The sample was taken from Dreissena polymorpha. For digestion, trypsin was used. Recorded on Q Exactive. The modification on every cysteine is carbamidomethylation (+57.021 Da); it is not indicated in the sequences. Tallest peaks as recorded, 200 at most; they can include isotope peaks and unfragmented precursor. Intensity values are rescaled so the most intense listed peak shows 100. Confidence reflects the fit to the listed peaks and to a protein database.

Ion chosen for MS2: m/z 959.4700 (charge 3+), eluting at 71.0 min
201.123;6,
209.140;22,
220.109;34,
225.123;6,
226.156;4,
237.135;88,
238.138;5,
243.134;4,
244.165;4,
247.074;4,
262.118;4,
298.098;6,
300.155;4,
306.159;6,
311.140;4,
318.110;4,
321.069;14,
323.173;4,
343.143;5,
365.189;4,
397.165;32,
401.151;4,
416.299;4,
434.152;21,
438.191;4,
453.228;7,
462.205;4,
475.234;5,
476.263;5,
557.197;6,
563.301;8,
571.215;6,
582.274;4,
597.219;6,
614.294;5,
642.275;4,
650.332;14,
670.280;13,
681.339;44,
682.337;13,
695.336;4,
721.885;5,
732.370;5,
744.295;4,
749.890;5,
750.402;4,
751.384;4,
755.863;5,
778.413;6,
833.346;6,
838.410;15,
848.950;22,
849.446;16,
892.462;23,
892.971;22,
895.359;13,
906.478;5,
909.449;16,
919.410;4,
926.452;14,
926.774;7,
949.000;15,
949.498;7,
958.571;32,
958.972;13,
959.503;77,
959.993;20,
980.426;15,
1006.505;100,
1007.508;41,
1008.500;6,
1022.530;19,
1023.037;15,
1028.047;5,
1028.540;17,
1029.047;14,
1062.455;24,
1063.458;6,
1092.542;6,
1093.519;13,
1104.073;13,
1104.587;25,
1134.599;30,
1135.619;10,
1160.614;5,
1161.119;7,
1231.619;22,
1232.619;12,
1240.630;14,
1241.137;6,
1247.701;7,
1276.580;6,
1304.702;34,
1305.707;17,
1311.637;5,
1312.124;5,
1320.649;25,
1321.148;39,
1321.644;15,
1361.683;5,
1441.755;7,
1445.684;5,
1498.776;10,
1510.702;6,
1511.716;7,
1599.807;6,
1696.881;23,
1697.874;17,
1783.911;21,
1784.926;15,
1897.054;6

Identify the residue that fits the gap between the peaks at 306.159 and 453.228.
Difference 147.069, in line with phenylalanine (F) (residue mass 147.068).

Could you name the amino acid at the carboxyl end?
R (arginine).

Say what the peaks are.
306.16 = y2+ +MR, 453.23 = y3+ +F, 582.27 = y4+ +E, 681.34 = y5+ +V, 909.45 = y7+ +LD, 1006.51 = y8+ +P, 1134.60 = y9+ +K, 1247.70 = y10+ +L, 1304.70 = y11+ +G, 1441.76 = y12+ +H, 1498.78 = y13+ +G, 749.89 = y13++, 1599.81 = y14+ +T, 1696.88 = y15+ +P, 848.95 = y15++, 1783.91 = y16+ +S, 892.46 = y16++, 949.00 = y17++ +I, 1022.53 = y18++ +F, 1104.07 = y19++ +Y, 1160.61 = y20++ +L, 1240.63 = y21++ +C, 1320.65 = y22++ +C, 926.45 = y23+++ +H, 237.14 = b2+ +VH, 397.17 = b3+ +C, 557.20 = b4+ +C, 670.28 = b5+ +L, 833.35 = b6+ +Y, 980.43 = b7+ +F, 1231.62 = y21-H2O++, 1311.64 = y22-H2O++, 209.14 = a2+, 201.12 = internal IS, 226.16 = internal KP, 298.10 = internal HC, 311.14 = internal YF, 321.07 = internal CC, 434.15 = internal CCL, 571.22 = internal HCCL, 597.22 = internal CCLY, 238.14 = b2+ 13C, 682.34 = y5+ 13C, 849.45 = y15++ 13C, 892.97 = y16++ 13C, 949.50 = y17++ 13C, 1007.51 = y8+ 13C, 1023.04 = y18++ 13C, 1161.12 = y20++ 13C, 1241.14 = y21++ 13C, 1305.71 = y11+ 13C, 1321.15 = y22++ 13C, 1321.64 = y22++ 13C2, 1697.87 = y15+ 13C, 1784.93 = y16+ 13C

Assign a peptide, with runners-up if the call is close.
1) VHCCLYFISPTGHGLKPLDVEFMR (almost certain)